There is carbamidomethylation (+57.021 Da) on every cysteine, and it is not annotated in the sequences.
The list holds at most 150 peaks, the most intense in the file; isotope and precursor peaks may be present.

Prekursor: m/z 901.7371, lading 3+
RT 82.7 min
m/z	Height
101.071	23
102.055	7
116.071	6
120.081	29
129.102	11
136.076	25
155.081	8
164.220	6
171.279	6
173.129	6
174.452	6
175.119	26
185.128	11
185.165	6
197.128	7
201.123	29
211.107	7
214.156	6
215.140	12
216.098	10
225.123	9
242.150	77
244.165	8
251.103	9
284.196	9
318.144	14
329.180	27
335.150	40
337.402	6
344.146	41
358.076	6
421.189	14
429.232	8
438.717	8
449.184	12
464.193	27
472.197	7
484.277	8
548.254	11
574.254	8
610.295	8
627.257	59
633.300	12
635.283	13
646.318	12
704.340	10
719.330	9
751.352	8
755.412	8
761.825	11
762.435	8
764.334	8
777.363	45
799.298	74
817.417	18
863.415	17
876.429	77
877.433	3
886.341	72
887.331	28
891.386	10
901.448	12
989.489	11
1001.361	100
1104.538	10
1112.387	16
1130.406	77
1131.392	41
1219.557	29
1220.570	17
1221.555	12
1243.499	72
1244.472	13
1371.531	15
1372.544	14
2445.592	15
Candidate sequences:
* IQSPGYMVIDDIQLEDSGDYECR, probability 99%
PTMs: only the fixed ones
Share of listed intensity explained: 68%
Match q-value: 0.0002
From protein: Terribly reduced optic lobes, isoform BD (trol, A0ACD4DAU3)
Protein's organism: Drosophila melanogaster
Neutral mass: 2702.189 Da
Residues whose order the peaks leave open: I1-Q2, P4-Y6, I9-D10, G18-D19
Assignments: 175.119: y1 | 335.150: y2 | 464.193: y3 | 627.257: y4 | 799.298: y6 | 886.341: y7 | 1001.361: y8 | 1130.406: y9 | 1243.499: y10 | 1371.531: y11 | 242.150: b2 | 329.180: b3 | 646.318: b6 | 777.363: b7 | 876.429: b8 | 1104.538: b10 | 1219.557: b11 | 1112.387: y9-H2O | 225.123: b2-NH3 | 214.156: a2 | 155.081: internal PG | 216.098: internal QS | 318.144: internal PGY | 344.146: internal IDD | 449.184: internal PGYM | 484.277: internal IQLE | 548.254: internal PGYMV | 101.071: immonium Q | 102.055: immonium E | 136.076: immonium Y | 877.433: b8 isotope | 1220.570: b11 isotope | 1372.544: y11 isotope

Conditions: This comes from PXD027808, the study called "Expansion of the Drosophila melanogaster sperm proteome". Sampled organism(s): Drosophila melanogaster. Recorded for this sample: strain: w1118; material: sperm from seminal vesicles; time: 7 days old; medium: cornmeal medium. For digestion, trypsin was used. The mass spectrometer was Q Exactive.